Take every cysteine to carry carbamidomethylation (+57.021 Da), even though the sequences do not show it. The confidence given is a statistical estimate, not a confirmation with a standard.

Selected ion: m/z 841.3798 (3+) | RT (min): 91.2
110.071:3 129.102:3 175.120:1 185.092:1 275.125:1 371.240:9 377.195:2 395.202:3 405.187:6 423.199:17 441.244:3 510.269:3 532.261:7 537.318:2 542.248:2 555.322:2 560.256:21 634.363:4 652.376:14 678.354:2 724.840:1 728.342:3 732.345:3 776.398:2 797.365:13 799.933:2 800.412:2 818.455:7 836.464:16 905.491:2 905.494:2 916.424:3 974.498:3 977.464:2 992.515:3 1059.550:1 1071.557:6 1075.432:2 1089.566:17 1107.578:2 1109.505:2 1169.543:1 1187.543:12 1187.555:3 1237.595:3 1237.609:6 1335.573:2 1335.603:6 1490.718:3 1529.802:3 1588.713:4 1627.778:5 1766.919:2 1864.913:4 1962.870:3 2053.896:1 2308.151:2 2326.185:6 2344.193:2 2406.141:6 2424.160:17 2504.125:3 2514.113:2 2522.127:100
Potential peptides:
1. (+42.01)-AATHHPAS(+79.97)PTGGKPSS(+79.97)PSPPSPVR: 60%
2. (+42.01)-AATHHPAS(+79.97)PTGGKPSSPS(+79.97)PPSPVR: 35%
Observed mass: 2521.118 Da
Fragment ions (first sequence):
110.071 3 immonium H
129.102 3 n/a
175.120 1 y1
185.092 1 b2
275.125 1 internal-HH
371.240 9 y3
377.195 2 n/a
395.202 3 a4
405.187 6 b4-H2O
423.199 17 b4
441.244 3 y4-NH3
510.269 3 n/a
532.261 7 a5
537.318 2 y5-H2O
542.248 2 b5-H2O
555.322 2 y5
560.256 21 b5
634.363 4 y6-H2O
652.376 14 y6
678.354 2 n/a
724.840 1 n/a
728.342 3 b7
732.345 3 n/a
776.398 2 n/a
797.365 13 b8-H3PO4
799.933 2 n/a
800.412 2 n/a
818.455 7 y8-H2O
836.464 16 y8
905.491 2 y9-H3PO4
905.494 2 n/a
916.424 3 n/a
974.498 3 n/a
977.464 2 n/a
992.515 3 y10-H3PO4
1059.550 1 n/a
1071.557 6 n/a
1075.432 2 b10-H2O
1089.566 17 y11-H3PO4
1107.578 2 n/a
1109.505 2 b12-H3PO4
1169.543 1 n/a
1187.543 12 y11
1187.555 3 n/a
1237.595 3 n/a
1237.609 6 b13-H3PO4
1335.573 2 b13
1335.603 6 n/a
1490.718 3 n/a
1529.802 3 y16-H3PO4
1588.713 4 b16-H3PO4
1627.778 5 y16
1766.919 2 n/a
1864.913 4 y19-H3PO4
1962.870 3 y19
2053.896 1 b21-H3PO4
2308.151 2 n/a
2326.185 6 n/a
2344.193 2 n/a
2406.141 6 n/a
2424.160 17 n/a
2504.125 3 n/a
2514.113 2 n/a
2522.127 100 prec

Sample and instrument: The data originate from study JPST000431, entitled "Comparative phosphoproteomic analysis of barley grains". The study asks how abscisic acid signalling through protein phosphorylation changes during after-ripening, when barley seed dormancy is lost. Phosphoproteomes of embryos from barley grains were compared. The sample: organism: Hordeum vulgare; material: seed embryo; extract: phosphopeptide enrichment (HAMMOC). The enzyme used for digestion was trypsin. The instrument in this experiment was TripleTOF 5600.